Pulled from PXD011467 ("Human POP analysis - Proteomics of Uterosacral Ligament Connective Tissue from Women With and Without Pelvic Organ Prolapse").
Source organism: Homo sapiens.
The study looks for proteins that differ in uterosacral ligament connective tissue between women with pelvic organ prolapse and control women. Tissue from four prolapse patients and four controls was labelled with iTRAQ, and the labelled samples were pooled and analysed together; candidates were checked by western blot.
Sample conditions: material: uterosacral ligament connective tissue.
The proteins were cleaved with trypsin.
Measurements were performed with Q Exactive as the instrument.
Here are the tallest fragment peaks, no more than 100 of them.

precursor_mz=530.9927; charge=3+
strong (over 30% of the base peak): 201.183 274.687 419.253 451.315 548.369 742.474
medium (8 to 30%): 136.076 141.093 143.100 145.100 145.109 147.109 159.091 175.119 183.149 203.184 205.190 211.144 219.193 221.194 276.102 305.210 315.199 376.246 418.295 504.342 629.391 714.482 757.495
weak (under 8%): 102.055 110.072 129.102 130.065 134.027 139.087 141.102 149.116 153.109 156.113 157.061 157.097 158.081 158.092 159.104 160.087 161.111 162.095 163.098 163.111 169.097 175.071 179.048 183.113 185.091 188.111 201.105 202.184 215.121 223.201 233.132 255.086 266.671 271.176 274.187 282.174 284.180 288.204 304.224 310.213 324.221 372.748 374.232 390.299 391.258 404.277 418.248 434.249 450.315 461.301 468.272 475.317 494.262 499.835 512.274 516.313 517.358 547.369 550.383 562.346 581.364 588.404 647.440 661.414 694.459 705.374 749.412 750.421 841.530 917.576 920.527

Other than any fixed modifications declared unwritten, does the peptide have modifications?
Yes, the peptide has an iTRAQ 8-plex tag on the N-terminus and an iTRAQ 8-plex tag on K9.

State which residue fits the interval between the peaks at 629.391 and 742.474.
The step is 113.083; leucine or isoleucine (L/I) has residue mass 113.084 and matches it.

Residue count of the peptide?
Residues: 9.

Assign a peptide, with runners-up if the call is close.
(+304.21)-NIPLVSDPK(+304.21)
Certainty: high

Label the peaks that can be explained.
419.253 = b1, 548.369 = y2, 451.315 = y1, 274.687 = y2²⁺, 742.474 = b4, 504.342 = a2, 305.210 = cleaved tag, 714.482 = a4, 629.391 = b3, 750.421 = y4, 391.258 = a1, 310.213 = int(PLV), 841.530 = b5

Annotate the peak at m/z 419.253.
The peak at m/z 419.253 comes from b1, that is, the first residue (N), charge 1+.

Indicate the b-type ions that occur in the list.
b1, b3, b4 and b5.

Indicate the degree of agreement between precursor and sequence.
The mass error is -2.5 ppm, as the calculated m/z is 530.9940.

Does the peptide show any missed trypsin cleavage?
No site was missed.